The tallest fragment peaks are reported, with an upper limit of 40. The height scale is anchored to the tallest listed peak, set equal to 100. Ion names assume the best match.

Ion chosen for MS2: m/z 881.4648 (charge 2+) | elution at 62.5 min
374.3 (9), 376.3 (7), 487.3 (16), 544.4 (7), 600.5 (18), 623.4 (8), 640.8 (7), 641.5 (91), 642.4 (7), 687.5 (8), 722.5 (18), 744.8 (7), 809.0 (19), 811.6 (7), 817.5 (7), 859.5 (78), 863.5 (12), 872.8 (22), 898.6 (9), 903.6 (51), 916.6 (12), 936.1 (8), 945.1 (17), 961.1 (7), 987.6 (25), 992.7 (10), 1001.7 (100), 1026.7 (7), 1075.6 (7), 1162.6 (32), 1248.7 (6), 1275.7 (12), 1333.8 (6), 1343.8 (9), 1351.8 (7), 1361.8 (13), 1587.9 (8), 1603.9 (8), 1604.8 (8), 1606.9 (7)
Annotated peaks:
| m/z | ion |
|---|---|
| 859.5 | y8 |
| 1075.6 | y10 +TD |
| 1162.6 | y11 +S |
| 1275.7 | y12 +I |
| 374.3 | b2 +(+229.16)-GS |
| 487.3 | b3 +L |
| 600.5 | b4 +I |
| 687.5 | b5 +S |
| 903.6 | b7 +TD |
| 1248.7 | b11 |
| 1361.8 | b12 +L |
| 1587.9 | b14 +PE |
| 1343.8 | b12-H2O |
| 1333.8 | a12 |
| 872.8 | precursor-H2O²⁺ |
Call: (+229.16)-GSLISTDSGNSLPER (confidence 99%)
PTMs: a TMT 6/10/11-plex tag on the N-terminus | Molecular formula: C70[13C]4H125N20[15N]O28 | Monoisotopic mass: 1760.9107 Da | Error: +2.4 ppm | Share of listed intensity explained: 41% | Bonds covered: 8 of 14 | Protein match: Dedicator of cytokinesis protein 9 (DOCK9, Q9BZ29) | Taxon: Homo sapiens | Order not shown by the fragments: G1-S2, T6-D7, S8-S11, P13-E14

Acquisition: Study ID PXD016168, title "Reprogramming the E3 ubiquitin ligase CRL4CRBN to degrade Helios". Derived from Homo sapiens. Experimental condition: run type: fraction series; strain: Jurkat; material: cells; health: T-cell acute lymphoblastic leukemia cell line; time: 4 hours; tmt channels: vehicle (DMSO) x3, ALV1 1 µM, ALV2 1 µM; fraction: 21. Proteins were proteolysed with trypsin. Spectra from Orbitrap Fusion Lumos, fragmentation method CID. Fragment tolerance: 0.5 m/z.